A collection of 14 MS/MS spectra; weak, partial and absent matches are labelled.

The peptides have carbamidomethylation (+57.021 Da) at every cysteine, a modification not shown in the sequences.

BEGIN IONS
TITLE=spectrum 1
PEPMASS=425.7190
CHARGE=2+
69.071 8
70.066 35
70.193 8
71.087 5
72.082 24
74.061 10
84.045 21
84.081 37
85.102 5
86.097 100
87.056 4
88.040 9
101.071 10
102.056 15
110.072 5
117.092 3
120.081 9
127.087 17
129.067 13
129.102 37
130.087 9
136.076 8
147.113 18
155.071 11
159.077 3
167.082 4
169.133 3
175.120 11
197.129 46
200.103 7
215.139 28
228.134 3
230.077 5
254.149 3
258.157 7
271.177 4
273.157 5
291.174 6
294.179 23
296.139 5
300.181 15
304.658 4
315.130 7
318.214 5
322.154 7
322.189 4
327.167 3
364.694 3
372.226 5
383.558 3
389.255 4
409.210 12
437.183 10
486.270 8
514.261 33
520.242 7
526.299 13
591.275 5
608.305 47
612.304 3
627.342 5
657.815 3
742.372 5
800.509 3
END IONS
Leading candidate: unassigned
Precursor neutral mass: 849.423 Da

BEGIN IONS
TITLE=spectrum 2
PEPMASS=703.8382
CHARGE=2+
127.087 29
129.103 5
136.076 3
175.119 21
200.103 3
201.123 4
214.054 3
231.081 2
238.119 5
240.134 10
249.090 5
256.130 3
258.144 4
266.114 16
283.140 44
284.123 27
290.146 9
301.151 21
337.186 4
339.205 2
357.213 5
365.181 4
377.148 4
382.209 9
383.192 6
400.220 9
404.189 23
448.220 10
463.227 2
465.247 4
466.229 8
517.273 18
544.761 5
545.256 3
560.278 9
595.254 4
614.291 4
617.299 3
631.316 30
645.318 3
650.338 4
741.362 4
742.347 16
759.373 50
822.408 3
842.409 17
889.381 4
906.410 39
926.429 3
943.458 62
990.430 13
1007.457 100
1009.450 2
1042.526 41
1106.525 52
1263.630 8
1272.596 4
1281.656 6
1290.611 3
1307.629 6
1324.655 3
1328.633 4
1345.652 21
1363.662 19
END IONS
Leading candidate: none found
Precursor neutral mass: 1405.662 Da

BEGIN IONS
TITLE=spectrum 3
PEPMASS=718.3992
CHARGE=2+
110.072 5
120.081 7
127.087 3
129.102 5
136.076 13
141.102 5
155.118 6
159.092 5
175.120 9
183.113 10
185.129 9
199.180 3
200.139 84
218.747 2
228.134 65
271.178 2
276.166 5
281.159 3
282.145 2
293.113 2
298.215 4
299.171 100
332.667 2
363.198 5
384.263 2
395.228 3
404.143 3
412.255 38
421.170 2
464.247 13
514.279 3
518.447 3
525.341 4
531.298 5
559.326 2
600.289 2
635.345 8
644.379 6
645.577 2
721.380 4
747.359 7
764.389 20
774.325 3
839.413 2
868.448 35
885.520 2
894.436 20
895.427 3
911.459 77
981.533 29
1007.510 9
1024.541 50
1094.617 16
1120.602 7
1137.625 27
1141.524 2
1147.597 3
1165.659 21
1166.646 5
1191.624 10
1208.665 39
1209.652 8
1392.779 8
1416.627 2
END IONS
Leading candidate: AILNLKSADTFSR
Estimated confidence: tentative, 40%
Close rivals: other (tentative, 60%)
Precursor neutral mass: 1434.784 Da
Annotation: {"120.081": "F immonium", "175.120": "y1", "185.129": "b2", "298.215": "b3", "384.263": "a4", "395.228": "b4-NH3", "412.255": "b4", "525.341": "b5", "894.436": "y8-NH3", "911.459": "y8", "1007.510": "y9-NH3", "1024.541": "y9"}

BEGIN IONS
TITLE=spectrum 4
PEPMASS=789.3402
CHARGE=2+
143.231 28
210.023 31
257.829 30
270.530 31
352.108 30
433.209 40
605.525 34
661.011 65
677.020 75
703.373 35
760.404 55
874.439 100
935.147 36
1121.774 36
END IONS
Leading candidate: unknown
Precursor neutral mass: 1576.666 Da

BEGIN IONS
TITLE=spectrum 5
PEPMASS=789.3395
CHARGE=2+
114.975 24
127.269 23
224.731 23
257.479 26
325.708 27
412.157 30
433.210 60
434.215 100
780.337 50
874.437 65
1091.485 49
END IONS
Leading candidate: none found
Precursor neutral mass: 1576.664 Da

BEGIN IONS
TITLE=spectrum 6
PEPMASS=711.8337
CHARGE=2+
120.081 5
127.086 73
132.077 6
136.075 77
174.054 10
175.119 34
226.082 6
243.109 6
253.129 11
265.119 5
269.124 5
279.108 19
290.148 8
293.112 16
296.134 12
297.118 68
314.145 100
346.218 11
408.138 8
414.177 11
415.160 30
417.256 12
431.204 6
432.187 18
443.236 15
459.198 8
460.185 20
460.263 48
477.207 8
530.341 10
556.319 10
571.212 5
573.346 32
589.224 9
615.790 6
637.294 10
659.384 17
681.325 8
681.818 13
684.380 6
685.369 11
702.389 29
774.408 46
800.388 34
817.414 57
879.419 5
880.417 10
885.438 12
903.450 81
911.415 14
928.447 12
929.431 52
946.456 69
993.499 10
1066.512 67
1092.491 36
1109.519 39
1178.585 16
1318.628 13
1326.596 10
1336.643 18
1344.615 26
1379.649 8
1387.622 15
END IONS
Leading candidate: not identified
Precursor neutral mass: 1421.653 Da

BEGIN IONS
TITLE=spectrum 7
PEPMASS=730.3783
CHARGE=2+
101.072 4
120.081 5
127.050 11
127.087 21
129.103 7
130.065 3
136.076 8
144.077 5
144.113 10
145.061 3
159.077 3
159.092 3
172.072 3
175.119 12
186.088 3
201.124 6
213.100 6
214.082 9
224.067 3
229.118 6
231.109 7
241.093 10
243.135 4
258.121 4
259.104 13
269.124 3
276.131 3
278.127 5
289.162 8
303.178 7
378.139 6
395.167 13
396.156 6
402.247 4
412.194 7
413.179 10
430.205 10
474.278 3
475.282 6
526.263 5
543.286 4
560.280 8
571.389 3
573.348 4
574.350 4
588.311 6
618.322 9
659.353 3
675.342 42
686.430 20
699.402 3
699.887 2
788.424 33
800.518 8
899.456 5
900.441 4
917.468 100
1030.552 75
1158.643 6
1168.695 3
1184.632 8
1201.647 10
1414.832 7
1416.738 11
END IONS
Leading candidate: unidentified
Precursor neutral mass: 1458.742 Da

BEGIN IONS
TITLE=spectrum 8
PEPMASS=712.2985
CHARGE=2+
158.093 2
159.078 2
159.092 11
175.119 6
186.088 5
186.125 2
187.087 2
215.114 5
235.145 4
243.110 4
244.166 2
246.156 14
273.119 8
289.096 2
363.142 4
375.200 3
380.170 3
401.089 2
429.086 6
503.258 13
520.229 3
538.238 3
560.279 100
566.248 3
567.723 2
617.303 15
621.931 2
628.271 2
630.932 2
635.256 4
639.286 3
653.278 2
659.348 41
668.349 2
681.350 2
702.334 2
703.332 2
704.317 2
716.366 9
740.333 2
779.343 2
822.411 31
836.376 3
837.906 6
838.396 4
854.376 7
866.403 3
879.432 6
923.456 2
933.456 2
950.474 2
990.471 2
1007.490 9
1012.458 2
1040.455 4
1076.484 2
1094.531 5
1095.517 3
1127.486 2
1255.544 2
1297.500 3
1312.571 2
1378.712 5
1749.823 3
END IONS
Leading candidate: unassigned
Precursor neutral mass: 1422.582 Da

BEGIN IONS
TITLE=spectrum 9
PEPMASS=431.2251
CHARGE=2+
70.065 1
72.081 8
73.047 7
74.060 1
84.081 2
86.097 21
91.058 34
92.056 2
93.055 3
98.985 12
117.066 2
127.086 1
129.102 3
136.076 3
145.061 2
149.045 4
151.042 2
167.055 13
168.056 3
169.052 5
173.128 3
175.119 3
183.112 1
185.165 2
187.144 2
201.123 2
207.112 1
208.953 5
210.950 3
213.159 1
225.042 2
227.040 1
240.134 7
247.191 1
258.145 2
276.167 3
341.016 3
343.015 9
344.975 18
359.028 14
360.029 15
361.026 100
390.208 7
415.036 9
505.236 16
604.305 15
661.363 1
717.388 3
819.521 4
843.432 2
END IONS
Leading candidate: GSLVDSQR
Estimated confidence: fairly confident, 85%
Close rivals: other (doubtful, 15%)
Precursor neutral mass: 860.436 Da
Annotation: {"72.081": "V immonium", "86.097": "L/I immonium", "117.066": "a2", "145.061": "b2", "175.119": "y1", "240.134": "b3-H2O", "258.145": "b3", "390.208": "y3", "505.236": "y4", "604.305": "y5", "717.388": "y6"}

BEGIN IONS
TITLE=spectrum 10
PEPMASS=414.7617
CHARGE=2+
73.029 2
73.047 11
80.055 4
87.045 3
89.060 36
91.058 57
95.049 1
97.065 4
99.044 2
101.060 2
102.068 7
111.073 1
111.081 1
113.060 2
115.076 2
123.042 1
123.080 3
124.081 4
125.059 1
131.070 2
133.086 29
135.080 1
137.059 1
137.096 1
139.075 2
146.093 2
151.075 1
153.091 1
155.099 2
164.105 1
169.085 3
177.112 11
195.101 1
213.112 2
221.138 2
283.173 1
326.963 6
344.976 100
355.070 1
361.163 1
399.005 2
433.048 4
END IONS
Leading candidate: not identified
Precursor neutral mass: 827.509 Da

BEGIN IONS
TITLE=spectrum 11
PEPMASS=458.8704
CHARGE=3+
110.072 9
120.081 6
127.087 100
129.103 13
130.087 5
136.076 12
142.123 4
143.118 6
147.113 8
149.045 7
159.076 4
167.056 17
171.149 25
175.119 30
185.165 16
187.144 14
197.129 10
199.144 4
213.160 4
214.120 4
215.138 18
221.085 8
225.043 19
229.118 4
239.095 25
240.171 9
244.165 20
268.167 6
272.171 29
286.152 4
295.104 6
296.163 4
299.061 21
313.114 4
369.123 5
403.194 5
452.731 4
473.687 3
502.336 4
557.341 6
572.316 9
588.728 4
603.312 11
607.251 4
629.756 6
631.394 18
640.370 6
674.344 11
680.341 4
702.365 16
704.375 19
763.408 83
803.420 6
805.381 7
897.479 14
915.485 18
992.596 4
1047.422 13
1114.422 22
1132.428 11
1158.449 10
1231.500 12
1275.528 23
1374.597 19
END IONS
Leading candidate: no confident match
Precursor neutral mass: 1373.589 Da

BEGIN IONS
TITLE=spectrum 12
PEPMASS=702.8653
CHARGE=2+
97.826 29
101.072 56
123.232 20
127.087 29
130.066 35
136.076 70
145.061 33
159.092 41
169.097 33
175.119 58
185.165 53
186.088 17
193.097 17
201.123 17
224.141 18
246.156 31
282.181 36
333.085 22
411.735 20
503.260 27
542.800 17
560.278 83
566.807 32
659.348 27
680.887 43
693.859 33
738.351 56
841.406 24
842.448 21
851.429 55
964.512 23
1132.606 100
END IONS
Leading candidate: SGQPALINTSFNR
Estimated confidence: fairly confident, 95%
Precursor neutral mass: 1403.716 Da
Annotation: {"101.072": "Q immonium", "145.061": "b2", "175.119": "y1", "282.181": "PAL internal", "566.807": "y10++", "659.348": "y12++", "693.859": "parent-H2O++", "738.351": "y6", "851.429": "y7", "964.512": "y8", "1132.606": "y10"}

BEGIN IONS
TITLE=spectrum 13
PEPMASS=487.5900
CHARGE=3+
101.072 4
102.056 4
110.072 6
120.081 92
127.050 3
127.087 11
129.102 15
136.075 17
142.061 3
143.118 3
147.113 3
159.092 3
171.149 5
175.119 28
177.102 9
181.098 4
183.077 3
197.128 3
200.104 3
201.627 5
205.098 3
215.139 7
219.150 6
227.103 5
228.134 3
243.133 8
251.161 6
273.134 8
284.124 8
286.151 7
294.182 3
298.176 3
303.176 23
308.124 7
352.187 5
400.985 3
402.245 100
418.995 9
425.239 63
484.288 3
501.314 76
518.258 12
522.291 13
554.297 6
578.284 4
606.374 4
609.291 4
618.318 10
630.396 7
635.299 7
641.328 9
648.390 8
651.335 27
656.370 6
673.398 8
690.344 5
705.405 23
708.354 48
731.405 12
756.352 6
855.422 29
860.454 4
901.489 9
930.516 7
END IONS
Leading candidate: not identified
Precursor neutral mass: 1459.748 Da

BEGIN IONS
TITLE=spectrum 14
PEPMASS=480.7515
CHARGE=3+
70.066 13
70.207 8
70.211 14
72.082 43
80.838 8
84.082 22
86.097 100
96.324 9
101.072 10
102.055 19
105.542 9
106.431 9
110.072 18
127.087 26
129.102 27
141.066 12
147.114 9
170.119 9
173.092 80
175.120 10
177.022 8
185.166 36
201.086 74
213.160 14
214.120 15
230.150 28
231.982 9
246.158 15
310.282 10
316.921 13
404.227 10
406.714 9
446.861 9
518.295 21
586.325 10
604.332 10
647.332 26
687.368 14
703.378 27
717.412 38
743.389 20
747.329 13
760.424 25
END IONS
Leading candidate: no reliable match
Precursor neutral mass: 1439.233 Da

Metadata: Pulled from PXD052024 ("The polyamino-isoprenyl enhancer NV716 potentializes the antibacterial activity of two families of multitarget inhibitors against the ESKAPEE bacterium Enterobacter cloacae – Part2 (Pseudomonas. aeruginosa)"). Sampled organism(s): Pseudomonas aeruginosa BWHPSA046. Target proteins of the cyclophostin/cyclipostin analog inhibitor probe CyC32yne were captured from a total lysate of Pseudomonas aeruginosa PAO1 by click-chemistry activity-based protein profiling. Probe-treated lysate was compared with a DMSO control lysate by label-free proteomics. Enzyme: trypsin. The instrument used was Q Exactive Plus. Fragment m/z values are singly charged equivalents where a charge could be assigned, and as recorded otherwise.